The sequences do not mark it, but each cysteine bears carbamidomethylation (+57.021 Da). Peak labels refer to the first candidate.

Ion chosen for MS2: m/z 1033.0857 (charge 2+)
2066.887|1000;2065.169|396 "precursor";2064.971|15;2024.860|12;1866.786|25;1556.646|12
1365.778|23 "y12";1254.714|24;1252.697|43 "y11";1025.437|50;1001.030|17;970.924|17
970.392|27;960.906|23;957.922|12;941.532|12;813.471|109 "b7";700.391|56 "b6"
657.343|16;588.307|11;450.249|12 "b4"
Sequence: AIHQHLLPPVQQSLNTLR
ID confidence: 0.60
Lower-ranked matches: none
Measured neutral mass: 2064.157 Da

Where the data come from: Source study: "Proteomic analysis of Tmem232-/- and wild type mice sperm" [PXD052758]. The sample material stems from Mus musculus. Recorded for this sample: material: sperm from caudal epididymis; time: 8 weeks old; multiplexed genotypes: Tmem232 knockout and wild type. Enzymatic digestion was performed using trypsin. Instrument: timsTOF Pro. The software merged each recognised isotope cluster into one peak at charge 1.